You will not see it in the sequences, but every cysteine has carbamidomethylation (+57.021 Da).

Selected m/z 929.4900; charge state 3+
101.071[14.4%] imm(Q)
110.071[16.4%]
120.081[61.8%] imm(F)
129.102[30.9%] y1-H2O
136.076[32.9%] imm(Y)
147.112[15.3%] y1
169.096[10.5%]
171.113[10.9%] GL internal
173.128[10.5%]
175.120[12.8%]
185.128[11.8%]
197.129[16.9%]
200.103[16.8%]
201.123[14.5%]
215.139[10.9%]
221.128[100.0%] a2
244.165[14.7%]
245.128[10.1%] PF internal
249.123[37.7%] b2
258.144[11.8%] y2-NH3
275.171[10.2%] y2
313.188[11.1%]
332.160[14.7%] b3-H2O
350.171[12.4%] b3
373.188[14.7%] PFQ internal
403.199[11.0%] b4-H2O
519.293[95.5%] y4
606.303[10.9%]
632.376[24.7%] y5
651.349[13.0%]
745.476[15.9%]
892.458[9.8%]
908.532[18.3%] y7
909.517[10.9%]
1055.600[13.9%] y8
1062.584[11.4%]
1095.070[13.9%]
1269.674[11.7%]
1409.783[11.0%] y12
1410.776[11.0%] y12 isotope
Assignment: TFTANQIDEIKDPSGLFYILPFQK as its M+1 isotope 60%; alternatively TFTAN(deam)QIDEIKDPSGLFYILPFQK 15%; alternatively TFTANQ(deam)IDEIKDPSGLFYILPFQK 10%
Precursor neutral mass: 2785.448 Da (M+1 peak)

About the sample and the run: The sample derives from Homo sapiens. Sample details: material: prostate tissue, formalin-fixed paraffin-embedded; method: Super-SILAC spike-in standard, SAX fractionation, Q Exactive; extract: whole cell protein extract, FASP digest. Protein digestion was performed with trypsin. The peptide ions were fragmented by HCD.